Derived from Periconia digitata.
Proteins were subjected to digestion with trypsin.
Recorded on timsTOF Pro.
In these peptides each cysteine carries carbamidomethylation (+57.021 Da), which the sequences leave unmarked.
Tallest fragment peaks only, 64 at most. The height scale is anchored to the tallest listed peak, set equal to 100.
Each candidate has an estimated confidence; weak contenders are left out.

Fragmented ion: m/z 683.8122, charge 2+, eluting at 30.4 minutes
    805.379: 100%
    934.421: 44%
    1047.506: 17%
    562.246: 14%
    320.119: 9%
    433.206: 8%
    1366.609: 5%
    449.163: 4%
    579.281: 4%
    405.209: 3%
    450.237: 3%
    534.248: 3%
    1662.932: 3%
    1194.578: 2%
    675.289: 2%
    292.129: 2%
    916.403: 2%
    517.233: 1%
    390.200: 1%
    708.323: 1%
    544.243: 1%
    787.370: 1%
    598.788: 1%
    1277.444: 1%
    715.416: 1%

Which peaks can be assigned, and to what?
292.129 [a3]; 320.119 [b3]; 390.200 [int(FIE)]; 405.209 [a4]; 433.206 [b4]; 450.237 [y3]; 534.248 [a5]; 544.243 [b5-18]; 562.246 [b5]; 579.281 [y4]; 675.289 [precursor-17^2+]; 708.323 [y5]; 787.370 [y6-18]; 805.379 [y6]; 916.403 [y7-18]; 934.421 [y7]; 1047.506 [y8]; 1194.578 [y9]; 1366.609 [precursor]

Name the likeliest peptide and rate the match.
{"DGFIEPEEFQR": "99%"}